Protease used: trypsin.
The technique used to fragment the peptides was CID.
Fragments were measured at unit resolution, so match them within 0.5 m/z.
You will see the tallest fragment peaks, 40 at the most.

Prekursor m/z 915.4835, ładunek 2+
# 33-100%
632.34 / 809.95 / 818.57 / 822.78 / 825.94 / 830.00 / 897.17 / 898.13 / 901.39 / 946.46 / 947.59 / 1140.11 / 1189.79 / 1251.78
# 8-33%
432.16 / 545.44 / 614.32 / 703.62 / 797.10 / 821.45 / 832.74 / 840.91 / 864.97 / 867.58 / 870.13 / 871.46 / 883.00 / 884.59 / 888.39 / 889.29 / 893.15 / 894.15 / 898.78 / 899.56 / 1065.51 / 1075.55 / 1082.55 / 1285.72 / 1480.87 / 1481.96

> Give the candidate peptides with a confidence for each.
VLVESLNEQDASLVTGR [very high]

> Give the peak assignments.
y(4) at 432.16 | y(5) at 545.44 | y(6)-18 at 614.32 | y(6) at 632.34 | y(7) at 703.62 | y(8) at 818.57 | b(8)-17 at 867.58 | b(8) at 884.59 | y(9) at 946.46 | y(10) at 1075.55 | y(11) at 1189.79 | b(12) at 1285.72

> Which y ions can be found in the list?
y4, y5, y6, y7, y8, y9, y10 and y11.

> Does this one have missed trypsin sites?
There are none.

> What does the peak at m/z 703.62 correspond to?
m/z 703.62 is identified as y(7), representing the last 7 residues (ASLVTGR), charge 1+.

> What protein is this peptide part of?
tRNA-2-methylthio-N(6)-dimethylallyladenosine synthase (miaB, A0A1M5WMC8, Butyrivibrio fibrisolvens), residues 445 to 461.